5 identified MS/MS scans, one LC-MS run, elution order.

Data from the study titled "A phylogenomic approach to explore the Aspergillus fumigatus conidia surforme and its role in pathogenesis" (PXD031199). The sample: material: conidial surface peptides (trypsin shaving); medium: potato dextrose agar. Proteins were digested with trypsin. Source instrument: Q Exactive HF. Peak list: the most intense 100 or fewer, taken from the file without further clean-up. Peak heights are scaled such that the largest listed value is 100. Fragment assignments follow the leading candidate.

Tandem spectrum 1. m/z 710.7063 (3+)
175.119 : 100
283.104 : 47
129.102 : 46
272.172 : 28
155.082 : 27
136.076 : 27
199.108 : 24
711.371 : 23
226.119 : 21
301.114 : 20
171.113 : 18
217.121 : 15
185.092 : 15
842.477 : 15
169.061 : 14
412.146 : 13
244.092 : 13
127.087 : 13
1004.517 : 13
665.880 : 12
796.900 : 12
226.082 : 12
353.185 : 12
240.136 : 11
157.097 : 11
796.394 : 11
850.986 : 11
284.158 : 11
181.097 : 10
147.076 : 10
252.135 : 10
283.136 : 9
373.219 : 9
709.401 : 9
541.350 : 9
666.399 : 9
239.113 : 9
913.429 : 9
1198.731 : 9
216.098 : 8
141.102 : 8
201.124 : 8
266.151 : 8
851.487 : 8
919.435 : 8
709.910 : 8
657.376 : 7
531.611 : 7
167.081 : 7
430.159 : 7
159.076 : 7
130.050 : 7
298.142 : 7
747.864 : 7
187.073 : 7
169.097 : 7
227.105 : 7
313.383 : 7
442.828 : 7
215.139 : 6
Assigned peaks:
* 175.119 = y1
* 283.104 = b3-H2O
* 301.114 = b3
* 842.477 = y16-NH3++
* 169.061 = b2-H2O
* 412.146 = b4-H2O
* 665.880 = y12++
* 850.986 = y16++
* 284.158 = internal PSV
* 541.350 = y4
* 266.151 = internal PPA
* 851.487 = y16++ iso1
* 657.376 = y12-NH3++
* 430.159 = b4
* 159.076 = a2
* 187.073 = b2
Best candidate: EGNEPSVSPPPARDGVPIRR 0.90
Backbone bonds with an ion: 6 of 19
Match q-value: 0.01
Observed mass: 2129.097 Da

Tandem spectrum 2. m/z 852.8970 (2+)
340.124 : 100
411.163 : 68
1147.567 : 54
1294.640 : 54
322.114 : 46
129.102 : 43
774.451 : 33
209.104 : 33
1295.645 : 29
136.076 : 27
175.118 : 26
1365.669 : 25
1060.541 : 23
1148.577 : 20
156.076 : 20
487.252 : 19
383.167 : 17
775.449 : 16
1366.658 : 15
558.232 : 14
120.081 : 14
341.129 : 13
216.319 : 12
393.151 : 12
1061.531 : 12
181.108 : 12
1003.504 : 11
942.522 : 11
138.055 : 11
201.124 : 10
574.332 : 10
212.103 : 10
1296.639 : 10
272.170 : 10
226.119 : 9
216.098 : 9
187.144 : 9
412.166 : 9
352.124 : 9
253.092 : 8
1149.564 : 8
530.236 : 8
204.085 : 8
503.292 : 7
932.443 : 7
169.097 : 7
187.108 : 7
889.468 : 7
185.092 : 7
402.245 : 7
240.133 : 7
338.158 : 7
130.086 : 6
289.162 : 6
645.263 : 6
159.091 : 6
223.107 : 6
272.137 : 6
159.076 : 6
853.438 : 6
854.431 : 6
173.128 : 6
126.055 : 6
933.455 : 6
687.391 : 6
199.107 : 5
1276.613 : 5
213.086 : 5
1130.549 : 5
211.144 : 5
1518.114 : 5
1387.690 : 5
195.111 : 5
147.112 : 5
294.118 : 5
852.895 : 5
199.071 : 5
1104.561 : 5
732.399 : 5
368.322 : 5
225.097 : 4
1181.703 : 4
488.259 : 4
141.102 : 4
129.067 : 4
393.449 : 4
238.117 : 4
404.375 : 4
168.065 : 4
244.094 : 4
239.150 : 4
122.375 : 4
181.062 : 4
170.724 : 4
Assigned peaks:
* 340.124 = b3
* 411.163 = b4
* 1147.567 = y11
* 1294.640 = y12
* 322.114 = b3-H2O
* 774.451 = y7
* 209.104 = internal HA
* 1295.645 = y12 iso1
* 175.118 = y1
* 1365.669 = y13
* 1060.541 = y10
* 1148.577 = y11 iso1
* 383.167 = a4
* 775.449 = y7 iso1
* 558.232 = b5
* 120.081 = imm. F
* 341.129 = b3 iso1
* 393.151 = b4-H2O
* 181.108 = internal HA-CO
* 1003.504 = y9
* 201.124 = internal SL
* 574.332 = y5
* 1296.639 = y12 iso2
* 412.166 = b4 iso1
* 253.092 = internal DH
* 530.236 = a5
* 503.292 = y4
* 889.468 = y8
* 402.245 = y3
* 289.162 = y2
* 645.263 = b6
* 272.137 = y2-NH3
* 173.128 = internal SL-CO
* 1276.613 = y12-H2O
* 1130.549 = y11-NH3
* 852.895 = p++
* 225.097 = internal DH-CO
Best candidate: SDHAFSGNDSLATLNR 0.99
Backbone bonds with an ion: 12 of 15
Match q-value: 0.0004
Observed mass: 1703.779 Da

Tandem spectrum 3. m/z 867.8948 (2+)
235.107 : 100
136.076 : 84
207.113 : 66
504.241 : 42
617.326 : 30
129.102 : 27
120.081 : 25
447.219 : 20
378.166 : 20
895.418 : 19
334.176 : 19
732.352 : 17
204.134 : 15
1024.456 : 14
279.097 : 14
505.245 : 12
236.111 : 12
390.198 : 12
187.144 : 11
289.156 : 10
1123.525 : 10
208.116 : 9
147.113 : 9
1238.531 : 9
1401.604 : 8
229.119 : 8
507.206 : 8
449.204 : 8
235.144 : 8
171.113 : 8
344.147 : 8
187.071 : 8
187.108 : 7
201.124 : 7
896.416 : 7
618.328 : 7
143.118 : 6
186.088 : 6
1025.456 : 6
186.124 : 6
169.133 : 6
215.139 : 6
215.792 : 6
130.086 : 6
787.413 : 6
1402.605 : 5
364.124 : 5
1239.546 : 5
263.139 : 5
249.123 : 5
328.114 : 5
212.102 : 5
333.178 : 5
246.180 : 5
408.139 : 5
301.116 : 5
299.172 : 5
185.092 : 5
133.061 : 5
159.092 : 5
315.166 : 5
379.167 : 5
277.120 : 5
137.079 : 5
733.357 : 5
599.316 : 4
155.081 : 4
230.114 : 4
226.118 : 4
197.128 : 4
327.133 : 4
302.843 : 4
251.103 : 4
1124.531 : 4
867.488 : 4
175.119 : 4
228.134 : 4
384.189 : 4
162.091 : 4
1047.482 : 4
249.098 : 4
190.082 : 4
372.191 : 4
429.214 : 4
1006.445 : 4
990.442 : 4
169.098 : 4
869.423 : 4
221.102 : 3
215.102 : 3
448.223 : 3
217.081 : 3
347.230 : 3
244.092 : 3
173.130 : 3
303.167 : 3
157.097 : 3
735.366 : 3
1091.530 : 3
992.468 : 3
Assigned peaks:
* 235.107 = b2
* 136.076 = imm. Y
* 207.113 = a2
* 504.241 = y6
* 617.326 = y7
* 129.102 = y1-H2O
* 447.219 = y5
* 378.166 = internal VYD
* 895.418 = y9
* 334.176 = b3
* 732.352 = y8
* 204.134 = y2
* 1024.456 = y10
* 279.097 = internal YD
* 505.245 = y6 iso1
* 236.111 = b2 iso1
* 390.198 = y4
* 1123.525 = y11
* 208.116 = a2 iso1
* 147.113 = y1
* 1401.604 = y13
* 229.119 = internal VE
* 507.206 = internal YDVE
* 449.204 = internal AVYD
* 235.144 = internal VY-CO
* 171.113 = internal AV
* 344.147 = internal DVE
* 187.071 = internal GE
* 187.108 = y2-NH3
* 201.124 = internal VE-CO
* 896.416 = y9 iso1
* 618.328 = y7 iso1
* 143.118 = internal AV-CO
* 1025.456 = y10 iso1
* 186.124 = y2-H2O
* 130.086 = y1-NH3
* 1402.605 = y13 iso1
* 263.139 = internal VY
* 333.178 = y3
* 408.139 = internal EYD
* 301.116 = internal GGGE
* 315.166 = y3-H2O
* 379.167 = internal VYD iso1
* 137.079 = imm. Y iso1
* 733.357 = y8 iso1
* 599.316 = y7-H2O
* 251.103 = internal YD-CO
* 1124.531 = y11 iso1
* 228.134 = internal LGG
* 372.191 = y4-H2O
* 1006.445 = y10-H2O
* 215.102 = internal DV
* 448.223 = y5 iso1
* 244.092 = internal GGE
Best candidate: YAVYDVEYDLGGGEGK 0.99
Backbone bonds with an ion: 13 of 15
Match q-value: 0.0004
Observed mass: 1733.775 Da

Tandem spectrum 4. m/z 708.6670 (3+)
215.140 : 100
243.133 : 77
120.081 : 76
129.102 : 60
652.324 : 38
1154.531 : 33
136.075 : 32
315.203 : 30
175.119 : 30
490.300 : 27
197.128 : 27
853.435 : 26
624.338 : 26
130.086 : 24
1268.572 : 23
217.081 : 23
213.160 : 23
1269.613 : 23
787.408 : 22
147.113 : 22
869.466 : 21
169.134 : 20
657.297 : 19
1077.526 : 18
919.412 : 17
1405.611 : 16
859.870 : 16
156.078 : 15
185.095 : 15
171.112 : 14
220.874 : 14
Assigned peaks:
* 215.140 = a2
* 243.133 = b2
* 120.081 = imm. F
* 1154.531 = y10
* 175.119 = y1
* 490.300 = y4
* 853.435 = y7
* 1268.572 = y11
* 217.081 = internal ES
* 1405.611 = y12
* 859.870 = b15-NH3++
Best candidate: IEIESFHNGEDFSETLTR 0.90
Backbone bonds with an ion: 7 of 17
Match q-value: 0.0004
Observed mass: 2122.979 Da

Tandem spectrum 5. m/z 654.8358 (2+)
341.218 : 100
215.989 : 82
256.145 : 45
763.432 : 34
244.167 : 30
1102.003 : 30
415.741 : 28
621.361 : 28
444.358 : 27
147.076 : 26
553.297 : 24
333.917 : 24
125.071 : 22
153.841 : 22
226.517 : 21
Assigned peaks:
* 341.218 = y3
* 763.432 = y7
* 244.167 = y2
* 553.297 = y5
Best candidate: DFPWPIPDPPK 0.90
Backbone bonds with an ion: 4 of 10
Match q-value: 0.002
Observed mass: 1307.657 Da